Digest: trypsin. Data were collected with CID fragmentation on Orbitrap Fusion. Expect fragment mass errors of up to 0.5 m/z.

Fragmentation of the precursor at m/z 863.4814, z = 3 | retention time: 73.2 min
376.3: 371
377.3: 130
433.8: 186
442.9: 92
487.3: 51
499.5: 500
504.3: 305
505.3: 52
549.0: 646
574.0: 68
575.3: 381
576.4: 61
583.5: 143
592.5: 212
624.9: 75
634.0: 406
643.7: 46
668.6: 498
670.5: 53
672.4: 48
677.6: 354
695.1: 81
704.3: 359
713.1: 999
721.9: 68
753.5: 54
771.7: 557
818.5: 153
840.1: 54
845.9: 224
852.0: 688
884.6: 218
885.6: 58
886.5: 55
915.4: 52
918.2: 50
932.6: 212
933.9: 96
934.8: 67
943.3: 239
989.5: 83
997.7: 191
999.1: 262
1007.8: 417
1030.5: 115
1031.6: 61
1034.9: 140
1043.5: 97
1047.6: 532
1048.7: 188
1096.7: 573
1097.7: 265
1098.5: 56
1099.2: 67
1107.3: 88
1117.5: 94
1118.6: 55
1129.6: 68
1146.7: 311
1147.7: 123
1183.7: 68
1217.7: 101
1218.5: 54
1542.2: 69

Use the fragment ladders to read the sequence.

The 3+ precursor ion, m/z 863.4814, has neutral mass 2587.422 Da.

y-ion series, C-terminus onward, starting at 19.018 (water plus a proton):
y1 376.3: +357.3 = K(+229.16)
y2 504.3: +128.0 = Q
y3 575.3: +71.0 = A
y4 704.3: +129.0 = E
y5 818.5: +114.2 = N
y6 932.6: +114.1 = N
y7 1047.6: +115.0 = D
y8 1146.7: +99.1 = V
y9 1217.7: +71.0 = A
Step from the final y ion to the whole peptide (MH+): 1370.7 = an unresolved gap

Reading from the N-terminal end, the b series starts at a proton (1.007):
b? 670.5: +669.5 = an unresolved gap
b? 884.6: +214.1 = tentatively D + V, or L/I + T, order unknown
b? 997.7: +113.1 = L/I
b? 1096.7: +99.0 = V
b? 1183.7: +87.0 = S

Between the cleavages of b 1183.7 and y 1217.7, by the precursor mass: 188.0 = tentatively G + M, or S + T, order unknown

Result: [gap 669.5][gap 214.1]LVS[gap 188.0]AVDNNEAQK[TMT6plex], incomplete where a mass is shown. L stands for leucine or isoleucine, which have the same mass.

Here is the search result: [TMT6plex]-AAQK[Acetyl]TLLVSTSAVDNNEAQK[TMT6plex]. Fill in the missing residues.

- [TMT6plex]-AAQK[Acetyl]: calculated 669.401, observed 669.5
- TL: calculated 214.132, observed 214.1
- TS: calculated 188.080, observed 188.0
The peptide's calculated mass is 2587.422 Da.

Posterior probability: 0.99
Peak assignments:
| m/z | ion |
|---|---|
| 713.1 | b12-H2O(2+) |
| 549.0 | b8(2+) |
| 1096.7 | b8 |
| 771.7 | b13(2+) |
| 1047.6 | y7 |
| 499.5 | b7(2+) |
| 1007.8 | b17(2+) |
| 634.0 | b10-H2O(2+) |
| 575.3 | y3 |
| 376.3 | y1 |
| 704.3 | y4 |
| 677.6 | b11-H2O(2+) |
| 1146.7 | y8 |
| 504.3 | y2 |
| 1097.7 | b8+i |
| 943.3 | b16(2+) |
| 884.6 | b6 |
| 592.5 | b9(2+) |
| 932.6 | y6 |
| 997.7 | b7 |
| 1048.7 | y7+i |
| 818.5 | y5 |
| 583.5 | b9-H2O(2+) |
| 377.3 | y1+i |
| 1147.7 | y8+i |
| 1030.5 | y7-NH3 |
| 1217.7 | y9 |
| 1043.5 | b18(2+) |
| 442.9 | b6(2+) |
| 1107.3 | b19(2+) |
| 1129.6 | y8-NH3 |
| 574.0 | y8(2+) |
| 1183.7 | b9 |
| 721.9 | b12(2+) |
| 576.4 | y3+i |
| 1031.6 | y7-NH3+i |
| 885.6 | b6+i |
| 753.5 | b5-H2O |
| 670.5 | b4 |
| 505.3 | y2+i |
| 915.4 | y6-NH3 |
| 487.3 | y2-NH3 |